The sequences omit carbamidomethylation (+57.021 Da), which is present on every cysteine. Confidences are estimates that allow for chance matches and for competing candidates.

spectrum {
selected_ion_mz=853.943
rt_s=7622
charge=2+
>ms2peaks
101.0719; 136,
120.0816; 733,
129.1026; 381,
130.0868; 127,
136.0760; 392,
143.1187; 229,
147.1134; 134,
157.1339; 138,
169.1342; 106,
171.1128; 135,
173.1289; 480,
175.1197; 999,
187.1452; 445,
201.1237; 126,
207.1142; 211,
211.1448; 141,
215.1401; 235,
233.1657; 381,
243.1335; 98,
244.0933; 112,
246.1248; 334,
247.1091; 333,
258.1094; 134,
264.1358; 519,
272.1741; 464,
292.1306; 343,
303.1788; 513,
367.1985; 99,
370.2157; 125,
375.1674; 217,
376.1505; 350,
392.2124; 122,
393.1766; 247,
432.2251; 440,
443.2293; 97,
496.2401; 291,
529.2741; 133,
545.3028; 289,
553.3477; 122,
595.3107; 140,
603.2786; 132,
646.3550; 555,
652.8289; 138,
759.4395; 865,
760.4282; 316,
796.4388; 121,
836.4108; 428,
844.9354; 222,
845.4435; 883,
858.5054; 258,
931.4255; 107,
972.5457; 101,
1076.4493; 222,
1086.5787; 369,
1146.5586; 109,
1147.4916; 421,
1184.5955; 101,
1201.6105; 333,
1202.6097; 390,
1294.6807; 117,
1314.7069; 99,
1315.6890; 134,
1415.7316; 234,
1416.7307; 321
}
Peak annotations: 175.1197 is y(1) +R, 303.1788 is y(2) +Q, 432.2251 is y(3) +E, 545.3028 is y(4) +L, 646.3550 is y(5) +T, 759.4395 is y(6) +L, 858.5054 is y(7) +V, 972.5457 is y(8) +N, 1086.5787 is y(9) +N, 1201.6105 is y(10) +D, 1314.7069 is y(11) +L, 1415.7316 is y(12) +T, 292.1306 is b(2) +QY, 393.1766 is b(3) +T, 1184.5955 is y(10)-NH3, 375.1674 is b(3)-H2O, 376.1505 is b(3)-NH3, 603.2786 is b(5)-H2O, 931.4255 is b(8)-NH3, 101.0719 is a(1), 264.1358 is a(2), 844.9354 is precursor-H2O++, 187.1452 is int. TL-CO, 215.1401 is int. TL, 243.1335 is int. LE, 258.1094 is int. EQ, 136.0760 is Y immonium, 1202.6097 is y(10) isotope, 1416.7307 is y(12) isotope
Likeliest peptide: QYTLDNNVLTLEQR - confident, 99%
Chemical formula: C73H119N21O26
Intensity explained: 52%
Source protein: Phytanoyl-CoA dioxygenase, peroxisomal (PHYH, O14832)
Residues: 45-58
Organism: Homo sapiens
Precursor neutral mass: 1705.871 Da
Stretches of unproven order: Q1-Y2

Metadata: The biological material was derived from Homo sapiens. Recorded for this sample: method: Q Exactive, LC-MS/MS. Which fragmentation method? HCD.